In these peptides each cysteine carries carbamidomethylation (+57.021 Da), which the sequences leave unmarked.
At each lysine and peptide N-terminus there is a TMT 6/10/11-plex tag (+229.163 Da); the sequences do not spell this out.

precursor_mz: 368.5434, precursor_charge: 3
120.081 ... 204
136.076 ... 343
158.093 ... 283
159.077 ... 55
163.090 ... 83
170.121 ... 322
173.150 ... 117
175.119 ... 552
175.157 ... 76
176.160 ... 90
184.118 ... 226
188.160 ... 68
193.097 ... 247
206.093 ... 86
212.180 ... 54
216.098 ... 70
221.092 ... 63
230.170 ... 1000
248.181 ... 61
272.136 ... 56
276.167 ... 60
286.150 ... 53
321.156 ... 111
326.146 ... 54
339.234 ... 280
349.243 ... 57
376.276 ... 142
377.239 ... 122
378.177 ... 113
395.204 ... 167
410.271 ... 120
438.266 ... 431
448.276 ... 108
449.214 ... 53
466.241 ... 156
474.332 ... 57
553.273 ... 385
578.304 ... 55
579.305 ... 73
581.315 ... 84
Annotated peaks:
mz,ion
175.119,y1 +R
395.204,y3 +GY
466.241,y4 +A
553.273,y5 +S
184.118,b1 2+ +H
438.266,b2 +A
158.093,y1-NH3
321.156,y2-NH3
378.177,y3-NH3
449.214,y4-NH3
339.234,a1
410.271,a2
159.077,internal SA
193.097,internal GY-CO
216.098,internal SAG
221.092,internal GY
136.076,Y immonium
230.170,intact tag
Putative IDs:
  HALSAGYR (99%)
PTMs: only the fixed ones
Molecular formula: C46[13C]4H79N14[15N]O13
Calculated mass: 1102.6086 Da
Matched intensity: 69%
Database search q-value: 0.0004
Neutral mass: 1102.608 Da
Residues whose order the peaks leave open: G6-Y7

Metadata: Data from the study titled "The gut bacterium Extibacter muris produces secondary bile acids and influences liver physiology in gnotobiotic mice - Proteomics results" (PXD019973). Source species: Mus musculus. Recorded for this sample: material: liver. Digestion: trypsin. Instrument: Q Exactive HF.